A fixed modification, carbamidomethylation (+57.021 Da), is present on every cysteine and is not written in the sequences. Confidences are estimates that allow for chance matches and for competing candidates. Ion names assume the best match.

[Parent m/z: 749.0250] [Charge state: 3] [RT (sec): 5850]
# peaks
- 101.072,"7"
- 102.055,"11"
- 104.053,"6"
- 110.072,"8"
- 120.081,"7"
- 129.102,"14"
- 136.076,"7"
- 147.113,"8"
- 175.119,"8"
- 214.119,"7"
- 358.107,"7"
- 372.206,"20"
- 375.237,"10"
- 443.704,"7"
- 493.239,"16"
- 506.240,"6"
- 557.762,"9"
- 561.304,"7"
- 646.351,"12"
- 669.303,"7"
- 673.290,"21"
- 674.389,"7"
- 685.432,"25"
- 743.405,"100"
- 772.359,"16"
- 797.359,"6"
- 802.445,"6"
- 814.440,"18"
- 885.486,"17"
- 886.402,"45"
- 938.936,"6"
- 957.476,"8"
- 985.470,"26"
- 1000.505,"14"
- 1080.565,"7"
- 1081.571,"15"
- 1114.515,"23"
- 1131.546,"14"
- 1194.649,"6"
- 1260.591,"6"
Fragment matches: 743.405 [y7]; 886.402 [b9]; 985.470 [b10]; 1114.515 [b11]; 673.290 [b7]; 372.206 [y7^2]; 814.440 [y8]; 885.486 [y9]; 493.239 [b10^2]; 772.359 [b8]; 1000.505 [y10]; 1131.546 [y11]; 646.351 [y6]; 102.055 [immonium E]; 375.237 [y3]; 557.762 [b11^2]; 957.476 [a10]; 175.119 [y1]; 443.704 [b9^2]; 214.119 [internal-VN]; 1260.591 [y12]; 104.053 [immonium M]
Peptide: RGQ(+0.98)TGGDVNVEMDAAPGVDLSR
Match confidence: 0.99
Modifications: deamidation on Q3
Elemental formula: C90H149N29O36S
Intensity explained: 73%
Protein match: Keratin, type I cytoskeletal 16 (KRT16, P08779)
Stretches of unproven order: R1-D7, G17-D19, L20-S21

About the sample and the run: Species sampled: Homo sapiens. Experimental condition: material: stimulated saliva; extract: LysC and trypsin digest; method: nano-LC C18 reversed phase, Q Exactive HF, top12 DDA HCD. The peptide ions were fragmented by HCD.